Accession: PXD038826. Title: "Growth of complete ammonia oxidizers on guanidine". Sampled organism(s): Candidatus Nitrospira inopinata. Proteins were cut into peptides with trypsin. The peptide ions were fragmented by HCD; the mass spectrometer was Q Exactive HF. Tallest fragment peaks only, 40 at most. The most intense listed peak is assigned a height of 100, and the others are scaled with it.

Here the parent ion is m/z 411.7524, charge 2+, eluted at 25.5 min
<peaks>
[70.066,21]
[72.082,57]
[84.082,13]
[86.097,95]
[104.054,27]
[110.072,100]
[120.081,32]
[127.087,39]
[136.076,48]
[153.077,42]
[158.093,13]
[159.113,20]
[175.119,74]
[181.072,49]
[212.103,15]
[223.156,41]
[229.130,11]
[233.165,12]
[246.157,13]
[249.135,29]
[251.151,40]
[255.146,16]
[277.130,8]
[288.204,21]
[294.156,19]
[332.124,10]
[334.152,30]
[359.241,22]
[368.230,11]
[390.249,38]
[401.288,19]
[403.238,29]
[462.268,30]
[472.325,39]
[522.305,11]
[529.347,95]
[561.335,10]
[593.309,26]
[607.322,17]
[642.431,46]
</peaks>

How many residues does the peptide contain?
Its length is 7 residues.

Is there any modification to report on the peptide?
Yes, specifically carbamylation on the N-terminus.

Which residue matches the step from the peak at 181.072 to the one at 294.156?
Observed 113.084, residue mass 113.084, matched to leucine or isoleucine (L/I).

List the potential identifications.
(+43.01)-HLGLIAR (prob. 90%)

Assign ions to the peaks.
- y1, 175.119
- y2, 246.157
- y3, 359.241
- y4, 472.325
- y5, 529.347
- y6, 642.431
- b1, 181.072
- b2, 294.156
- y1-NH3, 158.093
- y2-NH3, 229.130
- a1, 153.077
- prec-NH3^2, 403.238
- imm(L/I), 86.097
- imm(H), 110.072

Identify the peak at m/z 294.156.
The annotation at m/z 294.156 is b2, which stands for the first 2 residues (HL), charge 1+.

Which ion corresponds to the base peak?
That peak, m/z 110.072, is imm(H): the immonium ion of histidine.

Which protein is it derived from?
Putative (Glutamate-ammonia-ligase) adenylyltransferase, subunit A (Modular protein) (NITINOP_1785, A0A0S4KUA4), residues 50 to 56.

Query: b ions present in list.
b1 and b2.